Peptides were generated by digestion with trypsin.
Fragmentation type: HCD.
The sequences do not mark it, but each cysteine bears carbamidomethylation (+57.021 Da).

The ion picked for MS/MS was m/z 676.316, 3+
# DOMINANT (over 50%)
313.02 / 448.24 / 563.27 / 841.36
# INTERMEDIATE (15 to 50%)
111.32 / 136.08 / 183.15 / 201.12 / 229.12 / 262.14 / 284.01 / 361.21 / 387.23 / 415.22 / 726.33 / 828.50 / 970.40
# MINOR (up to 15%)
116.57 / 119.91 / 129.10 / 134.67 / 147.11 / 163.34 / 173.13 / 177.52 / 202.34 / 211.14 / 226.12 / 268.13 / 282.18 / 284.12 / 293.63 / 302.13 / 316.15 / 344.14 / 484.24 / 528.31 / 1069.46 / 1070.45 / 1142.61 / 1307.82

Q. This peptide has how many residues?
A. It has 18 residues.

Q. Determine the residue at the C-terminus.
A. K = lysine.

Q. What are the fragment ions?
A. {"y1": 147.11, "y2": 262.14, "y3": 361.21, "y4": 448.24, "y5": 563.27, "y6": 726.33, "y7": 841.36, "y8": 970.40, "b2": 201.12, "b3": 316.15, "b4": 415.22, "b5": 528.31, "y1-H2O": 129.10, "a2": 173.13, "a4": 387.23, "internal-VE": 229.12, "internal-SDV-H2O": 284.12, "internal-SDV": 302.13, "immonium Y": 136.08}

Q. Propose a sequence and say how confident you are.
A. ISDVIEDSVVEDYN(+0.98)SVDK
Assignment confidence: 0.99
Other contenders: none found

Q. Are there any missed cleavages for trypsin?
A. The peptide contains none.

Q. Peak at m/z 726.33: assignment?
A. Ion y6 is the peak at m/z 726.33: the last 6 residues (YNSVDK), charge 1+.

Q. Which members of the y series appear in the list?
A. y1, y2, y3, y4, y5, y6, y7 and y8.